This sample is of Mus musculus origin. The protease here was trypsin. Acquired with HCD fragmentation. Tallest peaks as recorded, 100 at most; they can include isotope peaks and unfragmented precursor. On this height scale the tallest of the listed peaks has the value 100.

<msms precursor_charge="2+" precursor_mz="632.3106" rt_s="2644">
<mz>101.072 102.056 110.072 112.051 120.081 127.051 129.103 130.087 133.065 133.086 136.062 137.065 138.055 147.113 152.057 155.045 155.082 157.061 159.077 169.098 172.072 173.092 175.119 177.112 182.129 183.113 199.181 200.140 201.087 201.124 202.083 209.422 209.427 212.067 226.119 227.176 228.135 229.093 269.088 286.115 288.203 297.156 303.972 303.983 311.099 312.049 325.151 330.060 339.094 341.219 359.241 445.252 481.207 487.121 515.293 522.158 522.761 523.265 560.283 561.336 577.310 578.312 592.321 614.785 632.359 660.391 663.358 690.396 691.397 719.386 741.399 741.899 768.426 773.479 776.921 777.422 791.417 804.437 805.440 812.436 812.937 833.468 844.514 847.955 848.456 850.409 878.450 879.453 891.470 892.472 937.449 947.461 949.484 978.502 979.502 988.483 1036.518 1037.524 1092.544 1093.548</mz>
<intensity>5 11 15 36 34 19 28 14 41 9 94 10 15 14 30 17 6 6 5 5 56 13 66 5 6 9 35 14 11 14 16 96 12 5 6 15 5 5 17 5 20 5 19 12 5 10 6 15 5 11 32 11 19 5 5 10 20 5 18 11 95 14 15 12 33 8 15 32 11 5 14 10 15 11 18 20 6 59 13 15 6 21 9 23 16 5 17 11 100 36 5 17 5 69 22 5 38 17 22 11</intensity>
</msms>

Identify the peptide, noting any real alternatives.
1. GNNSSNIW(+31.99)ALR - 0.90

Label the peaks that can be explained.
175.119 y1
288.203 y2
359.241 y3
577.310 y4
690.396 y5
804.437 y6
891.470 y7
978.502 y8
1092.544 y9
172.072 b2
286.115 b3
560.283 y4-NH3
155.045 b2-NH3
269.088 b3-NH3
578.312 y4 M+1
691.397 y5 M+1
805.440 y6 M+1
892.472 y7 M+1
979.502 y8 M+1
1093.548 y9 M+1

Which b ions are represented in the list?
b2 and b3.

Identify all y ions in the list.
y1, y2, y3, y4, y5, y6, y7, y8 and y9.

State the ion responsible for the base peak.
mz=891.470; ion=y7; description=the last 7 residues (SNIWALR), charge 1+